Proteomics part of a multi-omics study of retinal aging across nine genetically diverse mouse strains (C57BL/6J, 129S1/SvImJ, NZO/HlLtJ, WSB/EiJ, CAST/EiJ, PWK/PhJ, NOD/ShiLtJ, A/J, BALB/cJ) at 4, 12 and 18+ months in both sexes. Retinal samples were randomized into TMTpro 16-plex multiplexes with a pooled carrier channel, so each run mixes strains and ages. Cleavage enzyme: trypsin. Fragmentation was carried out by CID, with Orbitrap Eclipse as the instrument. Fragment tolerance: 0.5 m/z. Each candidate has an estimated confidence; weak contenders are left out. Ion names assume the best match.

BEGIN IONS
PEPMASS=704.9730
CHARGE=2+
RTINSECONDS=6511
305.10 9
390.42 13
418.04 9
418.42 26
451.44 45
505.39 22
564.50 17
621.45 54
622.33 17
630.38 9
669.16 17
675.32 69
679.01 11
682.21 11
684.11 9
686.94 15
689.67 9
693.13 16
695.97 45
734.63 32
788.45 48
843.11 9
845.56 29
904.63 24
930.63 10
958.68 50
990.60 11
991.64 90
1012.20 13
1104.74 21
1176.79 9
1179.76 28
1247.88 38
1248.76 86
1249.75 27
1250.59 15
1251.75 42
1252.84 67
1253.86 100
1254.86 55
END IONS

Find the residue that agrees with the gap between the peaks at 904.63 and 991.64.
It works out to 87.01, which fits serine (S) (residue mass 87.03).

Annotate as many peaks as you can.
mz,ion
991.64,y_7
675.32,b_4
621.45,y_3
958.68,b_7
788.45,b_5
451.44,y_1
695.97,prec-H2O 2+
734.63,y_4
845.56,b_6
418.42,b_1
904.63,y_6
505.39,b_2
622.33,y_3 13C
564.50,y_2
390.42,a_1
930.63,a_7

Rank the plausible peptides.
[TMTpro]-LSGLLGLK[TMTpro] (99%)

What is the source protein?
ADP-ribosylation factor-like protein 6 (Arl6, O88848), residues 7 to 14.